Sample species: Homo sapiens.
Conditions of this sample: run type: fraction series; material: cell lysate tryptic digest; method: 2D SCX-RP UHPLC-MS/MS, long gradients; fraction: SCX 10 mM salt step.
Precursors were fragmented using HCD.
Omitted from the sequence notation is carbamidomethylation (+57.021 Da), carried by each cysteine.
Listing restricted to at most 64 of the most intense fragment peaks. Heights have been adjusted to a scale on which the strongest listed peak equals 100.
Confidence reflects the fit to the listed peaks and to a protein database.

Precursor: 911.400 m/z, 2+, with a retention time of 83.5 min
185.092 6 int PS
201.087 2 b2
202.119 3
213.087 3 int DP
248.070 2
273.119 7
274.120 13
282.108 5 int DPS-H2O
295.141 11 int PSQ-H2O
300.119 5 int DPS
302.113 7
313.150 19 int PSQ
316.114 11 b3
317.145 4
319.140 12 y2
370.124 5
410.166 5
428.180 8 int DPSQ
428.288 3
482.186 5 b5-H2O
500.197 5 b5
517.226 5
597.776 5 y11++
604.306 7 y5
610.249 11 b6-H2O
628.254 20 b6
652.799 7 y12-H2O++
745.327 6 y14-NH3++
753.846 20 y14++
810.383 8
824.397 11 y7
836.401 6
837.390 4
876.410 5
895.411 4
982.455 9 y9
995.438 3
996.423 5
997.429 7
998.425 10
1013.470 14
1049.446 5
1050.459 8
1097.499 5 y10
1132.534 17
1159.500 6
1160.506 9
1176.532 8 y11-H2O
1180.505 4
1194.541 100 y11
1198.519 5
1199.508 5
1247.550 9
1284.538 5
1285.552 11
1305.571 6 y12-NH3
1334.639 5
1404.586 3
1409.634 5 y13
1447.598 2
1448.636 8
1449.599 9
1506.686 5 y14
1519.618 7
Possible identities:
1. AEDPSQPDSAGYTALHY | high
Modified residues: none | Calculated monoisotopic mass: 1820.7853 Da | Explained intensity: 57% | Backbone bonds with an ion: 10 of 16 | Protein's organism: Homo sapiens